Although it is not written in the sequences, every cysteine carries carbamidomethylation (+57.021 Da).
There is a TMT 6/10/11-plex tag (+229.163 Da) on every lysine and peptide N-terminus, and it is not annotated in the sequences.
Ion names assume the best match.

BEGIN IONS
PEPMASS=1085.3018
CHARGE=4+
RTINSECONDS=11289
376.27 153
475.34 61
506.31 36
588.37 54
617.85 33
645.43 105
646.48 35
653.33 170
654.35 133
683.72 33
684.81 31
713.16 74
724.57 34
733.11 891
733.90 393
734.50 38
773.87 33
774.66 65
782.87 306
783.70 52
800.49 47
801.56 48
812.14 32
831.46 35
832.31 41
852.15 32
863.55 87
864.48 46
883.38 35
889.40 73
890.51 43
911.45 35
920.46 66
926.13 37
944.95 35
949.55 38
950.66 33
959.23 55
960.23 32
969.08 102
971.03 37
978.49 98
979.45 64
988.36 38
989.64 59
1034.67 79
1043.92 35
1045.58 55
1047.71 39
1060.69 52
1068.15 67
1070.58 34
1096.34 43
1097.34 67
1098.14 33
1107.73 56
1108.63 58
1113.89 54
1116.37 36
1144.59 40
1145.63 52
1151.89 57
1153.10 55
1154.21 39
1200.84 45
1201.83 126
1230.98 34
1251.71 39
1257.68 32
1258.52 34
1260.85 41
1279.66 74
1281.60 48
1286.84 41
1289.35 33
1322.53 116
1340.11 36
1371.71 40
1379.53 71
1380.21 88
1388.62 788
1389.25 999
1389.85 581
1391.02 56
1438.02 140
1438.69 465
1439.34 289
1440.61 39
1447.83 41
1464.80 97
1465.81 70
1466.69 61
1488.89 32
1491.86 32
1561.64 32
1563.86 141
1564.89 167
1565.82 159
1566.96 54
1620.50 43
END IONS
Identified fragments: y1+ +K at 376.27, y2+ +V at 475.34, y3+ +L at 588.37, y4+ +G at 645.43, y23++ at 1388.62, y24++ +V at 1438.02, b2+ +EF at 506.31, b3+ +F at 653.33, b5+ +PL at 863.55, b6+ +D at 978.49, b11+ at 1464.80, b11++ at 733.11, b12+ +V at 1563.86, b12++ at 782.87, b23++ at 1389.25, b23-H2O++ at 1380.21, y4+ iso1 at 646.48, b5+ iso1 at 864.48, b6+ iso1 at 979.45, b11+ iso1 at 1465.81
Potential peptides:
- EFFPLDESGNVVPSDTNILDTWAAMEELVDEGLVK (99%)
Chemical formula: C189[13C]8H303N41[15N]2O64S; Error: +1.7 ppm; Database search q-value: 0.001; Protein: Aldo-keto reductase family 1 member B1 (AKR1B1, P15121); Position in protein: 121-155; Observed mass: 4337.178 Da

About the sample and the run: organism=Homo sapiens. Sample conditions: run type: fraction series; strain: Jurkat; material: cells; health: T-cell acute lymphoblastic leukemia cell line; time: 4 hours; tmt channels: vehicle (DMSO) x3, ALV1 1 µM, ALV2 1 µM; fraction: 10. Protease for the digest: trypsin. Instrument: Orbitrap Fusion Lumos, CID. MS2 resolution: low (0.5 m/z tolerance).